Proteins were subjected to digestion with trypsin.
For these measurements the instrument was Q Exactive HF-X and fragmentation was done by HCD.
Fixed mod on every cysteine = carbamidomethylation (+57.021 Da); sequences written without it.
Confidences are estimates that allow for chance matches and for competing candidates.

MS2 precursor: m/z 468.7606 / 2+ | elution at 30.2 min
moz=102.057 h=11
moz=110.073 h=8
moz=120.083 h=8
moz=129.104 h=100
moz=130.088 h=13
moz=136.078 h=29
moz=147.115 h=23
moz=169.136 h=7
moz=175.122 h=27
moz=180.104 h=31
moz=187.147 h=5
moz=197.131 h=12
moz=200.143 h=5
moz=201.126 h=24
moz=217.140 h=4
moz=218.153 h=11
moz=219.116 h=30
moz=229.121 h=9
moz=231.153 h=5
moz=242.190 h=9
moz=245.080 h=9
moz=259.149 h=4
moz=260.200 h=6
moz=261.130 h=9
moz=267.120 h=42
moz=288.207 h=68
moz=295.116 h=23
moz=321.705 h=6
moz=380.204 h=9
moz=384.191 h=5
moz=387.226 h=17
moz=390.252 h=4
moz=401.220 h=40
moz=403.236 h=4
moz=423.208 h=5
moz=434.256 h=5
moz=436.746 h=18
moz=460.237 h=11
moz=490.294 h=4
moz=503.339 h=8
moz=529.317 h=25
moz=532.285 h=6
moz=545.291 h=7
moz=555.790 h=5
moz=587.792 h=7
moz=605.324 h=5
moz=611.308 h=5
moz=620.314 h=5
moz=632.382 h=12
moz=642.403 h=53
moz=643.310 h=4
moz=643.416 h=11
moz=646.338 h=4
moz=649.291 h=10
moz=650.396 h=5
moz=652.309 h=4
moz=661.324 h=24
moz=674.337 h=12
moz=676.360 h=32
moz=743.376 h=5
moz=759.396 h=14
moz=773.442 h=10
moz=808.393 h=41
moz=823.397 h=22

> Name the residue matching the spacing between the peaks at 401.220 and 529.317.
Gap: 128.097 | Match: lysine (K) | Residue mass: 128.095

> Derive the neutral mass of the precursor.
The calculation (m/z − 1.00728) × 2 returns 935.507 Da.

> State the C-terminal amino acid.
Arginine [R].

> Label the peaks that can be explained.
{"102.057": "imm E", "136.078": "imm Y", "175.122": "y1", "267.120": "a2", "295.116": "b2", "321.705": "y5^2+", "380.204": "a3", "384.191": "y3-NH3", "387.226": "y6^2+", "401.220": "y3", "529.317": "y4", "642.403": "y5", "773.442": "y6"}

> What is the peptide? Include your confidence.
YMLKPER
Probability: 99%
Lower-ranked matches: none close
Probable second peptide in the scan: KFEEDIR, 2+, precursor 468.75. Ions: y2 288.207, y3 403.236, b5 649.291, y5 661.324, y6 808.393